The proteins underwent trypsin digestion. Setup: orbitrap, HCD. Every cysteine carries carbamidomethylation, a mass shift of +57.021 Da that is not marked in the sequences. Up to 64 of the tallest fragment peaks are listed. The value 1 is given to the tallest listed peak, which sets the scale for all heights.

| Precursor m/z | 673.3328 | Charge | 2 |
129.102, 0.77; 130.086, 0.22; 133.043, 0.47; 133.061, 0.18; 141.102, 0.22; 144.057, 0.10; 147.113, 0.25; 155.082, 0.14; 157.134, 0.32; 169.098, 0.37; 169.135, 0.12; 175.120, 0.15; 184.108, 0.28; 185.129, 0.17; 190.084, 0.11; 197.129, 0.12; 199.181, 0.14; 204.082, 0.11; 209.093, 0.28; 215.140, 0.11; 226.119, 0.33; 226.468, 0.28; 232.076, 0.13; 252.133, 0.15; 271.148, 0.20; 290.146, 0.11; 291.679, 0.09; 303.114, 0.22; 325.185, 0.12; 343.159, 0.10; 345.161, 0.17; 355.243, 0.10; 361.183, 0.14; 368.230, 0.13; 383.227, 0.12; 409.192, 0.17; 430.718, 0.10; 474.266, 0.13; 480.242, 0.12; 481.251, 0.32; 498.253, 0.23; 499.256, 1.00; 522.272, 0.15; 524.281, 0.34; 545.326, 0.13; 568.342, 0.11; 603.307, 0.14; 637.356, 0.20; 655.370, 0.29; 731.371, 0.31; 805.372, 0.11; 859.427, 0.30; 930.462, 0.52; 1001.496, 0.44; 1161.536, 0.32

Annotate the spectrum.
y(1) +R (175.120); y(2) +D (290.146); y(3) +A (361.183); y(4) +L (474.266); y(5) +E (603.307); y(6) +Q (731.371); y(7) +Q (859.427); y(8) +A (930.462); y(9) +A (1001.496); y(10) +C (1161.536); b(2) +AL (185.129); b(3) +C (345.161); a(2) (157.134); int. CAA (303.114); C(cam) immonium (133.043)

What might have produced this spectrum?
* ALCAAQQELADR, 0.99